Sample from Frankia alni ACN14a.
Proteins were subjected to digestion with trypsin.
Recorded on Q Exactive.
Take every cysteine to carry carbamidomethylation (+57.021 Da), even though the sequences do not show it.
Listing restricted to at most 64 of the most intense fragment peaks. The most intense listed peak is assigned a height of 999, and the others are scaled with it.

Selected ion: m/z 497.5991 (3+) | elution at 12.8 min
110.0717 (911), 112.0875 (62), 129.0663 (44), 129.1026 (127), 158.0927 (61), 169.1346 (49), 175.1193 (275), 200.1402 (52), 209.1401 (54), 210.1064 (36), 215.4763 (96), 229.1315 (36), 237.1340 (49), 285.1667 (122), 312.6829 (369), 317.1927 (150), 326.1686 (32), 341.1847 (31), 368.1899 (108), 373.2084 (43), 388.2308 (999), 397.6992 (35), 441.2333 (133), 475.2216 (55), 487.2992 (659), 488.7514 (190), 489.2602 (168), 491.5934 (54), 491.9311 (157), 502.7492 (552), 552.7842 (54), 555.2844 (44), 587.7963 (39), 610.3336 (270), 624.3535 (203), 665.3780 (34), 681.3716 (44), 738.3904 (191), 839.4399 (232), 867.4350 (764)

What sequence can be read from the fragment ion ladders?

The precursor sits at m/z 497.5991 with charge 3+, so the neutral mass is 1489.775 Da.

In the y series, reading runs from the C-terminus and begins at water plus a proton (19.018):
y1 175.1193: +156.1015 = R
y3 317.1927: +142.0734 = possibly A + A
y4 388.2308: +71.0381 = A
y5 487.2992: +99.0684 = V
y6 624.3535: +137.0543 = H
The last y ion falls 866.43 short of MH+, which corresponds to an unassigned stretch

Starting from a proton (1.007), the b series reads from the N-terminus:
b? 129.0663: +128.0590 = a gap that could be Q, or A + G
b? 285.1667: +156.1004 = R
b? 610.3336: +325.1669 = an unassigned stretch
b? 681.3716: +71.0380 = A
b? 738.3904: +57.0188 = G
b? 867.4350: +129.0446 = E

Reading, N- to C-terminus: [128.0590]R[325.1669]AGEHVA[142.0734]R (unresolved stretches are given as masses).

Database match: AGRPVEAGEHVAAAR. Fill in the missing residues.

AG weighs 128.059, for the gap of 128.0590.
PVE weighs 325.164, for the gap of 325.1669.
AA weighs 142.074, for the gap of 142.0734.
Its calculated mass is 1489.775 Da, and the precursor gives 1489.775.

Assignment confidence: almost certain
What each peak is: y4+ 388.2308; H immonium 110.0717; b9+ 867.4350; y5+ 487.2992; b10++ 502.7492; y6++ 312.6829; y1+ 175.1193; b6+ 610.3336; a9+ 839.4399; y6+ 624.3535; b8+ 738.3904; p-NH3+++ 491.9311; y3+ 317.1927; y9++ 441.2333; b3+ 285.1667; R-NH3 immonium 112.0875; y1-NH3+ 158.0927; p-H2O+++ 491.5934; int HV-CO 209.1401; int HV 237.1340; y11++ 555.2844; b2+ 129.0663; b7+ 681.3716; b12++ 587.7963; y2-NH3+ 229.1315; int PVE 326.1686; b7++ 341.1847